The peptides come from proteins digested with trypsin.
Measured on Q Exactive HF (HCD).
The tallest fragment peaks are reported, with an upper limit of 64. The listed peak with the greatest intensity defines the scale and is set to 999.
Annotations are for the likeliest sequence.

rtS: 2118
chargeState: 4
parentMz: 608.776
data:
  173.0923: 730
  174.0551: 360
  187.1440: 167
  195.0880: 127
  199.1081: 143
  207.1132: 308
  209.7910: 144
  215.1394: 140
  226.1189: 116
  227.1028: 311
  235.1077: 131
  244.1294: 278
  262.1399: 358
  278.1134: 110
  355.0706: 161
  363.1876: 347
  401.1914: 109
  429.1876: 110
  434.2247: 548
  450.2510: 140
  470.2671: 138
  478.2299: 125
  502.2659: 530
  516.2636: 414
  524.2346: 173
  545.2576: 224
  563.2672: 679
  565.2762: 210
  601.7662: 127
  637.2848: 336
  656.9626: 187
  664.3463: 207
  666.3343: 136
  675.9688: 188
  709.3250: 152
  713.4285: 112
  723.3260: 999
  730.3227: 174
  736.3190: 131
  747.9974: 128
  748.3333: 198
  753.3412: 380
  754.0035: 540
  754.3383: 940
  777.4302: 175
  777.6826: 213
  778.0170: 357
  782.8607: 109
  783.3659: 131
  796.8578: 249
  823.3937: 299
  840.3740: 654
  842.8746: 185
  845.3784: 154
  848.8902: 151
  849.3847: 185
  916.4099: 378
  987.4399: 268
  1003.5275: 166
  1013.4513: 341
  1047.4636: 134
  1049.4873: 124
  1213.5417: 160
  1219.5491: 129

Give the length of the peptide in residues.
Residues: 21.

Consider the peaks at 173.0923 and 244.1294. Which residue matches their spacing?
Gap of 71.0371 observed, consistent with residue mass 71.0371 for alanine (A).

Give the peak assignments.
173.0923 b2+, 195.0880 internal GH, 199.1081 internal EP-CO, 207.1132 internal AY-CO, 226.1189 b3-H2O+, 227.1028 internal EP, 235.1077 internal AY, 244.1294 b3+, 262.1399 y2+, 278.1134 internal SW[Trp->Kynurenin], 363.1876 y3+, 429.1876 internal AYGH, 434.2247 y4+, 545.2576 y5-H2O+, 563.2672 y5+, 601.7662 b11-NH3++, 656.9626 y16+++, 675.9688 y17+++, 723.3260 b13++, 730.3227 y18+++, 736.3190 y12++, 753.3412 y6+, 754.0035 y19+++, 754.3383 y19+++ M+1, 777.6826 y20+++, 778.0170 y20+++ M+1, 796.8578 b14++, 840.3740 y7+, 842.8746 y14++, 916.4099 y15++, 987.4399 y8+, 1013.4513 y17++, 1213.5417 y10+, 1219.5491 b11+

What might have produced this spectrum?
TAAYGHFGREEPEFSW[Trp->Kynurenin]EATDK 90%

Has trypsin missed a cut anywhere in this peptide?
Yes, 1: after R9.

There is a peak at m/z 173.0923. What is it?
The ion observed at m/z 173.0923 is b2+. It represents the first 2 residues (TA), charge 1+.

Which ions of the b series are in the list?
b2, b3, b11, b13 and b14.